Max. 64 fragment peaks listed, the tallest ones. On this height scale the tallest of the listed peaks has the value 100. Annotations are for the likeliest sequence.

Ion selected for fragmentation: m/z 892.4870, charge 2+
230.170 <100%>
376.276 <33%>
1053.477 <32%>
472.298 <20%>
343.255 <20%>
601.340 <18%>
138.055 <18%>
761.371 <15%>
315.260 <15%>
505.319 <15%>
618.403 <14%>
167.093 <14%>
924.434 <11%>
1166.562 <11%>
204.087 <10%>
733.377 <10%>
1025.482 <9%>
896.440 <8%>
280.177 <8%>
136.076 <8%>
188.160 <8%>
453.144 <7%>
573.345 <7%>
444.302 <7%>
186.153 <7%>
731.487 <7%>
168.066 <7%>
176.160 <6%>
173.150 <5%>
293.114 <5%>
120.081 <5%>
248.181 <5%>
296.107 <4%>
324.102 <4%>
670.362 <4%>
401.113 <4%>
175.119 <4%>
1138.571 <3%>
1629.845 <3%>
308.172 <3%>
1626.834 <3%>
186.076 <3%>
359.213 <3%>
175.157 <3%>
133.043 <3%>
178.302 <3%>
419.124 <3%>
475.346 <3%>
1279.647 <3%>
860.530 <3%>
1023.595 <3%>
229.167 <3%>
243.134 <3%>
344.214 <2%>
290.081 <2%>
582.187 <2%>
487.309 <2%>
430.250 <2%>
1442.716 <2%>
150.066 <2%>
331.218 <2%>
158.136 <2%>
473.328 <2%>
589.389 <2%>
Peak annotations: y1 = 376.276, y2 = 505.319, y3 = 618.403, y4 = 731.487, y5 = 860.530, y6 = 1023.595, b1 = 343.255, b2 = 472.298, b3 = 601.340, b4 = 761.371, b5 = 924.434, b6 = 1053.477, b7 = 1166.562, b8 = 1279.647, y2-H2O = 487.309, a1 = 315.260, a2 = 444.302, a3 = 573.345, a4 = 733.377, a5 = 896.440, a6 = 1025.482, a7 = 1138.571, int(EI) = 243.134, int(EC(+57.02)) = 290.081, int(YE) = 293.114, int(C(+57.02)Y-CO) = 296.107, int(C(+57.02)Y) = 324.102, int(EEC(+57.02)-H2O) = 401.113, int(EEC(+57.02)) = 419.124, int(EC(+57.02)Y) = 453.144, int(EEC(+57.02)Y) = 582.187, Imm-C(cam) = 133.043, Imm-Y = 136.076, tag ion = 230.170
Likeliest peptide: (+229.16)-LEEC(+57.02)YEIIEK(+229.16) 99%
Elemental formula: C74[13C]8H132N14[15N]2O25S; Precursor error: +6.5 ppm; Backbone bonds with an ion: 9 of 9; Protein: Phospholipid-transporting ATPase IB (Atp8a2, P98200); Taxon: Mus musculus; Order not shown by the fragments: none

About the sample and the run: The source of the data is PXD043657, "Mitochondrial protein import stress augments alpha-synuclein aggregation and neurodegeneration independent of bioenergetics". Sample source (organism): Mus musculus. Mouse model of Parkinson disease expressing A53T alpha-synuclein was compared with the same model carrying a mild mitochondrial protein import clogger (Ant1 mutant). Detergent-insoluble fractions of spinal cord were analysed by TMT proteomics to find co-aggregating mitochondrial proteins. Recorded for this sample: material: spinal cord, Triton X-100 insoluble fraction; extract: 0.5% Triton X-100 insoluble fraction. Digest: trypsin. Instrument = Orbitrap Fusion Lumos.